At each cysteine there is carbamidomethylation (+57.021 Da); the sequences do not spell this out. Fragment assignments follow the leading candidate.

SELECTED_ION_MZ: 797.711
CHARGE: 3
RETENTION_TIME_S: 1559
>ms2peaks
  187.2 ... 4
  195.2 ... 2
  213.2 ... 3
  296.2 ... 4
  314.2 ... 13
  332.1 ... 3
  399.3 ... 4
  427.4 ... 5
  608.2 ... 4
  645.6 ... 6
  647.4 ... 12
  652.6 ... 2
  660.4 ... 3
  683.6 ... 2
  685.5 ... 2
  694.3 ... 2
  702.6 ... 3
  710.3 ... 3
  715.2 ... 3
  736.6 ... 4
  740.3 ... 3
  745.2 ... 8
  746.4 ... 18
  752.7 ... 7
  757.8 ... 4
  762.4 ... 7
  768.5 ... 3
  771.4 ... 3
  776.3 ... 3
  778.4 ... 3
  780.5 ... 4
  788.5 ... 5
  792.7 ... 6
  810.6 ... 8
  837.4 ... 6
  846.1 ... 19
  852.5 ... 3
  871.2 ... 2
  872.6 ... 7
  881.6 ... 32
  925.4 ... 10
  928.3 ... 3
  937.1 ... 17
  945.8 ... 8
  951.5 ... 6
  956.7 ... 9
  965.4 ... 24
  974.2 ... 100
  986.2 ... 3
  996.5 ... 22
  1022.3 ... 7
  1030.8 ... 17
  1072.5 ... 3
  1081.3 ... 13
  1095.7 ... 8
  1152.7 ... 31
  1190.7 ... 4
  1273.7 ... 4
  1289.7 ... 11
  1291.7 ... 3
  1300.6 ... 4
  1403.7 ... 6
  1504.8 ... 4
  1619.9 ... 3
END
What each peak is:
  213.2 b2-H2O
  314.2 b3-H2O
  332.1 b3
  427.4 b4-H2O
  645.6 y12^2+
  647.4 y6
  702.6 y13^2+
  762.4 y7
  810.6 y15^2+
  846.1 y16^2+
  881.6 y17^2+
  925.4 y8
  945.8 y18^2+
  974.2 y19^2+
  996.5 y9
  1030.8 y20^2+
  1081.3 y21^2+
  1095.7 y10
  1152.7 y11
  1289.7 y12
  1403.7 y13
  1504.8 y14
  1619.9 y15
Potential peptides: {"ETTIGQAADTNHGVAYDSNTAVR": "99%"}
Modifications: none; Chemical formula: C98H155N31O39; Theoretical neutral mass: 2390.1098 Da; Matched intensity: 62%

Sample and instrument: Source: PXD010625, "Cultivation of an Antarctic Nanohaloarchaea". Sample details: run type: fraction series; organism: Candidatus Nanohaloarchaeum antarcticus with Halorubrum lacusprofundi (enrichment co-culture); material: cells (whole cell protein extract); extract: SDS-PAGE gel slice, in-gel trypsin digest; fraction: gel slice 52-95 kDa. Peptides were produced with trypsin as the protease. Instrument of acquisition: Orbitrap Fusion Lumos. Fragment masses are of low resolution, good to about 0.5 m/z.